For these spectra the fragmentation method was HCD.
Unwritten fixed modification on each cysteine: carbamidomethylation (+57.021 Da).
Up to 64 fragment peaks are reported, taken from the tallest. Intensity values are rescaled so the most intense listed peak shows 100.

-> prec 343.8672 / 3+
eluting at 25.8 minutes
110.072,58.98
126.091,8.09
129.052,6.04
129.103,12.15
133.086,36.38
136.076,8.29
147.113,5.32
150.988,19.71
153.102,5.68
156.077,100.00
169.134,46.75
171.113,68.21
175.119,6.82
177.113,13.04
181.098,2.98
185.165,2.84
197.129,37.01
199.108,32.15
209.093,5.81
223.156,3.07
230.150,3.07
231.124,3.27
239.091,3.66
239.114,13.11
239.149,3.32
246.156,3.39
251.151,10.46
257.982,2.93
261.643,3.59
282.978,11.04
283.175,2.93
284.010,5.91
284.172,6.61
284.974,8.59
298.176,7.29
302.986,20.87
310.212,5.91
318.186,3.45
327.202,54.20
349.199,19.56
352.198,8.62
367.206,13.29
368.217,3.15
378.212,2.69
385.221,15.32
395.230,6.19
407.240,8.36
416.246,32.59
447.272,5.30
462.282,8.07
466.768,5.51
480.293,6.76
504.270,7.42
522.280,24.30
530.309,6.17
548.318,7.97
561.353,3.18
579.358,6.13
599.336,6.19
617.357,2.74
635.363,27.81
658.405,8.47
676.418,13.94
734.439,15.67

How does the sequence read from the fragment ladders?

The neutral mass is 1028.580 Da for the 3+ precursor at m/z 343.8672.

y series, C-terminal residue first, counted from water plus a proton (19.018):
y1 156.077: +137.059 = H
y2 284.172: +128.095 = K
y3 385.221: +101.049 = T
y4 522.280: +137.059 = H
y5 635.363: +113.083 = L/I
y6 734.439: +99.076 = V
Remaining mass between the last y ion and MH+: 295.15 = an unassigned stretch

From the N-terminus, the b series, with one proton (1.007) as its origin:
b2 199.108: +198.101 = possibly P + T (order not shown)
b4 395.230: +196.122 = possibly P + V (order not shown)

b 199.108 plus y 734.439 differs from the neutral mass plus two protons by 97.05 = P

What the steps support is <198.101>PVLHTKH; they leave the rest open. Leu and Ile weigh the same, so both are written L.

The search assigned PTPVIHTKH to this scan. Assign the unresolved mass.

PT weighs 198.100, for the gap of 198.101.
Its calculated mass is 1028.577 Da, and the precursor gives 1028.580.

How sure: 99%
Fragment matches: 156.077 y1 +H | 284.172 y2 +K | 385.221 y3 +T | 522.280 y4 +H | 261.643 y4 2+ | 635.363 y5 +I | 318.186 y5 2+ | 734.439 y6 +V | 416.246 y7 2+ +P | 466.768 y8 2+ +T | 199.108 b2 +PT | 395.230 b4 +PV | 367.206 y3-H2O | 504.270 y4-H2O | 617.357 y5-H2O | 407.240 y7-H2O 2+ | 181.098 b2-H2O | 171.113 a2 | 169.134 PV-CO internal | 197.129 PV internal | 223.156 IH-CO internal | 230.150 TK internal | 239.114 HT internal | 251.151 IH internal | 298.176 TPV internal | 310.212 PVI internal | 352.198 IHT internal | 447.272 PVIH internal | 480.293 IHTK internal | 548.318 PVIHT internal | 676.418 PVIHTK internal | 110.072 imm H